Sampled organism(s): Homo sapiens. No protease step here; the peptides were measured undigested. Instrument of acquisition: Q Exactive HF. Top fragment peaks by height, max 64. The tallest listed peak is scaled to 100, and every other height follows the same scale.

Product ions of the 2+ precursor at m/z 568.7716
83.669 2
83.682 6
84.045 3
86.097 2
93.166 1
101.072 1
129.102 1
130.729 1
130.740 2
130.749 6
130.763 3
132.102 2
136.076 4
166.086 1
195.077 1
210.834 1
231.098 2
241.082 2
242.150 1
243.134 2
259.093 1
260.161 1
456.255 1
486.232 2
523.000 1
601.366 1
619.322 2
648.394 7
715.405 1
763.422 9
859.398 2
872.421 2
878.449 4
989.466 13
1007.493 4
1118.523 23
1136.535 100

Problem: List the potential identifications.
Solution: EEDDRRLGF [near certain]

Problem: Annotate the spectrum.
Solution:
| m/z | ion |
|---|---|
| 84.045 | imm E-H2O |
| 86.097 | imm L/I |
| 166.086 | y1 |
| 231.098 | a2 |
| 241.082 | b2-H2O |
| 259.093 | b2 |
| 486.232 | b8++ |
| 648.394 | y5 |
| 763.422 | y6 |
| 878.449 | y7 |
| 1007.493 | y8 |
| 1136.535 | precursor |

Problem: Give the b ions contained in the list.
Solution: b2 and b8.

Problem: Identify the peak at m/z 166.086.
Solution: m/z 166.086 is y1: the last residue (F), charge 1+.

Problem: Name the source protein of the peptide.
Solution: E3 ubiquitin-protein ligase RNF139 (RNF139, Q8WU17), residues 317 to 325.

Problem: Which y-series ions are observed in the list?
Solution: y1, y5, y6, y7 and y8.